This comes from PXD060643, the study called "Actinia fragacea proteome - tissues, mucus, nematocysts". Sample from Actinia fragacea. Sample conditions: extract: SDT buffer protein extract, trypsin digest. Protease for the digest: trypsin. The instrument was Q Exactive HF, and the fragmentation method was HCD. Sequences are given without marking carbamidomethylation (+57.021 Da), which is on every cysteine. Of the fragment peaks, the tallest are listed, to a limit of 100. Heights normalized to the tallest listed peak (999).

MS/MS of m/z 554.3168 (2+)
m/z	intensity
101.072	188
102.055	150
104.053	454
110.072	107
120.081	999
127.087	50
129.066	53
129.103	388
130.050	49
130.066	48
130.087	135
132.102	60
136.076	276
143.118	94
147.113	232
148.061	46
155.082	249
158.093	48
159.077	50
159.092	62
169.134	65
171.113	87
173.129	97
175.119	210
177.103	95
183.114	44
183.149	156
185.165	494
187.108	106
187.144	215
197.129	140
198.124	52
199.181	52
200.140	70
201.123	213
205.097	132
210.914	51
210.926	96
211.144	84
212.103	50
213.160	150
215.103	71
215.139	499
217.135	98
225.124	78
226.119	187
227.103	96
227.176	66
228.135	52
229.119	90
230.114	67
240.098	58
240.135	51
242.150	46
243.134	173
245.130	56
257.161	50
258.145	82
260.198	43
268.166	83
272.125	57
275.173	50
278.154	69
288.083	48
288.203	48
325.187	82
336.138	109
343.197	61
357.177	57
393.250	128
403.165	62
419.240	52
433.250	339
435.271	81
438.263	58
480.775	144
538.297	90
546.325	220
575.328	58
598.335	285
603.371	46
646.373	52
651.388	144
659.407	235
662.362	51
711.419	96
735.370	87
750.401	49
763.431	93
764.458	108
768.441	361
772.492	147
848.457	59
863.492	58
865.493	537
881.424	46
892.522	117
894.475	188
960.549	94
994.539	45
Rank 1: IEPGIYFIR
Match confidence: firm, 99%
Modified residues: none; Monoisotopic mass: 1106.6124 Da; Protein match: Xaa-Pro dipeptidase (LOC116293104, A0A6P8HKP6); Termini: one end was not made by the enzyme
Annotated peaks: {"y1": 175.119, "y2": 288.203, "y3": 435.271, "y4": 598.335, "y5": 711.419, "y6": 768.441, "y7": 865.493, "y7²⁺": 433.250, "y8": 994.539, "b2": 243.134, "y1-NH3": 158.093, "b2-H2O": 225.124, "a2": 215.139, "int. PGI": 268.166, "imm(E)": 102.055, "imm(F)": 120.081, "imm(Y)": 136.076}